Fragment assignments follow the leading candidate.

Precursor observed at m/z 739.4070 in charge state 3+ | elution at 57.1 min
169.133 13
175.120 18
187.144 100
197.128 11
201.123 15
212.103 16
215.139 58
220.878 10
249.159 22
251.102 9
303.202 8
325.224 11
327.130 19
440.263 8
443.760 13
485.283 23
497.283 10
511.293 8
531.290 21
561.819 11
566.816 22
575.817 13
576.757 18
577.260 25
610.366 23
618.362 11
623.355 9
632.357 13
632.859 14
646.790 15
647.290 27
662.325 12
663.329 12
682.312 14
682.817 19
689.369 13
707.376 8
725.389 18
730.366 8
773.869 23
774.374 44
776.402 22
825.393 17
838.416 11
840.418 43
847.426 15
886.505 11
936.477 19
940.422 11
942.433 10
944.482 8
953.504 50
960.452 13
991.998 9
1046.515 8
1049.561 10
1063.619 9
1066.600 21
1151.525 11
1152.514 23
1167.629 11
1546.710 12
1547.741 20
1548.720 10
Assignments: 303.20 -> y3; 440.26 -> y4; 497.28 -> y5; 610.37 -> y6; 725.39 -> y7; 840.42 -> y8; 953.50 -> y9; 1066.60 -> y10; 1167.63 -> y11; 886.51 -> b7; 443.76 -> b7(2+); 1049.56 -> b8; 575.82 -> b9(2+); 632.36 -> b10(2+); 707.38 -> y7-H2O; 936.48 -> y9-NH3; 566.82 -> b9-H2O(2+); 623.36 -> b10-H2O(2+); 249.16 -> a2; 632.86 -> b10(2+) 13C
Sequence: YIRKPIDYTILDDIGHGVK
P(correct): 0.99
Modifications: none | Chemical formula: C102H162N26O29 | Monoisotopic mass: 2215.2001 Da | Precursor mass error: -0.4 ppm | Explained intensity: 31% | Bonds covered: 10 of 18 | Organism: Homo sapiens | Measured neutral mass: 2215.199 Da | Stretches of unproven order: Y1-D7, G17-K19
Probable co-eluting peptide: TLEPVKPPTVPNDYMTSPAR/3 at m/z 738.38, with 175.12 -> y1; 215.14 -> b2; 531.29 -> y5; 662.33 -> y6; 825.39 -> y7; 940.42 -> y8

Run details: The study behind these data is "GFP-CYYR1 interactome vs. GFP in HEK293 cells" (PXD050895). The sample derives from Homo sapiens. Recorded for this sample: strain: HEK293; material: cell lysate; extract: GFP-Trap affinity pull-down. Cleaved with trypsin. Data were collected with HCD fragmentation on Q Exactive HF-X.